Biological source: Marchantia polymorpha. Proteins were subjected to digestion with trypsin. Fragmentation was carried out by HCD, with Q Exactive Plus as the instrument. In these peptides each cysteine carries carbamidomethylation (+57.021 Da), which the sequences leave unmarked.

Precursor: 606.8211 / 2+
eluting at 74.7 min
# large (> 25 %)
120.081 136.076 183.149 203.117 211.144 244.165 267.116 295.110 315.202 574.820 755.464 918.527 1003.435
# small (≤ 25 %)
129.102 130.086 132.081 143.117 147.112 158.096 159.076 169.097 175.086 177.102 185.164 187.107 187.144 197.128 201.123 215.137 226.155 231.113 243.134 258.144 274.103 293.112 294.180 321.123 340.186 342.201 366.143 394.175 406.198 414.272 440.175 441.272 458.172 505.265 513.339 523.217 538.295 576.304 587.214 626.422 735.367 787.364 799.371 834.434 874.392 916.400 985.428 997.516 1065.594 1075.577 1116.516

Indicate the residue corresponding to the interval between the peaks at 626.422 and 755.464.
For a gap of 129.042, the match is glutamate (E), with residue mass 129.043.

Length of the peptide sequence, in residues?
10 amino acid residues.

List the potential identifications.
M(ox)FYEIVVAPK
Reliability: near certain, 99%
Other candidates: -

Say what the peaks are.
267.116	a2
244.165	y2
918.527	y8
120.081	imm(F)
315.202	y3
574.820	prec-CH4SO 2+
295.110	b2
755.464	y7
136.076	imm(Y)
458.172	b3
147.112	y1
626.422	y6
513.339	y5
129.102	y1-H2O
414.272	y4
1065.594	y9
226.155	y2-H2O
293.112	internal YE
406.198	internal YEI
130.086	y1-NH3
231.113	b2-CH4SO
505.265	internal YEIV
215.137	internal EI-CO
394.175	b3-CH4SO
735.367	b6-CH4SO
587.214	b4
523.217	b4-CH4SO
799.371	b6
834.434	b7-CH4SO
243.134	internal EI
169.097	internal AP
441.272	internal EIVV
342.201	internal EIV

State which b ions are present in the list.
b2, b3, b4 and b6.